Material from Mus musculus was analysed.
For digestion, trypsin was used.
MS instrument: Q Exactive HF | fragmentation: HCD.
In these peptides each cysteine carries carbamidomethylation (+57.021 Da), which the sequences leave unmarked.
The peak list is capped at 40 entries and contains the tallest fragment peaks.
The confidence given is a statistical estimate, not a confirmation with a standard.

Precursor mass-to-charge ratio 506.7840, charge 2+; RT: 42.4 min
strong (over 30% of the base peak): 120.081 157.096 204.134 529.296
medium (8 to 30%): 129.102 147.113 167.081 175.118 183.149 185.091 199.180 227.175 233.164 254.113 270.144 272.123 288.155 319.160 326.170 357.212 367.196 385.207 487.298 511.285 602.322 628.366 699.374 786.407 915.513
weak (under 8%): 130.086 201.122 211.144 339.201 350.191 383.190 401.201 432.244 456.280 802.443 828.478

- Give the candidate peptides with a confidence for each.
  PSSLVPLDGK (very strong)

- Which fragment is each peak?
  y5 529.296, a2 157.096, y2 204.134, y3 319.160, internal PLD 326.170, y1-H2O 129.102, b3-H2O 254.113, b2 185.091, internal PL-CO 183.149, y9 915.513, b3 272.123, b4 385.207, y6 628.366, y5-H2O 511.285, b2-H2O 167.081, internal SSL-H2O 270.144, y1 147.113, b4-H2O 367.196, a4 357.212, internal SSL 288.155, y8 828.478, internal PL 211.144, internal SL 201.122, y1-NH3 130.086, internal PLDG 383.190, y4 432.244

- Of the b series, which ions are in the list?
  b2, b3 and b4.

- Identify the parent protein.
  HAUS augmin-like complex, subunit 6 (Haus6, Q6NV99), residues 876 to 885; number of other genes with the same peptide: 1.

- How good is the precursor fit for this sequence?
  With a calculated m/z of 506.7873, the error comes to -6.5 ppm.

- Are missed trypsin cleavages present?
  No site was missed.